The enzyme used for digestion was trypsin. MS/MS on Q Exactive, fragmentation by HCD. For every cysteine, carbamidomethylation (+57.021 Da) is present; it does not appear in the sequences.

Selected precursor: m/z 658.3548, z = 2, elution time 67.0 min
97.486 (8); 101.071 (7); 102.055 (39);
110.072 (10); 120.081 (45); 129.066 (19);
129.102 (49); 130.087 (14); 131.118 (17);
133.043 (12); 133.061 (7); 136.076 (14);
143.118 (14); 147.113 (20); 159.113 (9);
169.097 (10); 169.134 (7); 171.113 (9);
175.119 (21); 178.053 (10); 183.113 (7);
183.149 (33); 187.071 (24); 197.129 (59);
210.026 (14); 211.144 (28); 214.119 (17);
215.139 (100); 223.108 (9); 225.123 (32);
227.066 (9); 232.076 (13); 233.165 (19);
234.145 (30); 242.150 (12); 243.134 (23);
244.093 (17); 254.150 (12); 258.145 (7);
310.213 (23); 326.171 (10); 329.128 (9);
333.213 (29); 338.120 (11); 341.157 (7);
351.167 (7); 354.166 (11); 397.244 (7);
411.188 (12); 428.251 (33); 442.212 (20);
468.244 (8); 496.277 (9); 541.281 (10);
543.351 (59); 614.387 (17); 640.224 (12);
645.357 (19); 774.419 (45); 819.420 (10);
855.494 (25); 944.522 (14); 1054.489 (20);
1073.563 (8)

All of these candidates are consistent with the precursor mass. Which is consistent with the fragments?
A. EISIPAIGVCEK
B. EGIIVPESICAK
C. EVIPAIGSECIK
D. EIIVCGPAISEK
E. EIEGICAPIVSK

Result: E, EIEGICAPIVSK.

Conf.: 0.99
Annotation:
102.06 a(1)
129.10 y(1)-H2O
130.09 y(1)-NH3
133.04 imm(C(cam))
147.11 y(1)
215.14 a(2)
225.12 b(2)-H2O
234.15 y(2)
243.13 b(2)
310.21 int PIV
329.13 int CAP
333.21 y(3)
354.17 b(3)-H2O
397.24 int PIVS
411.19 b(4)-H2O
442.21 int ICAP
543.35 y(5)
614.39 y(6)
774.42 y(7)
944.52 y(9)
1073.56 y(10)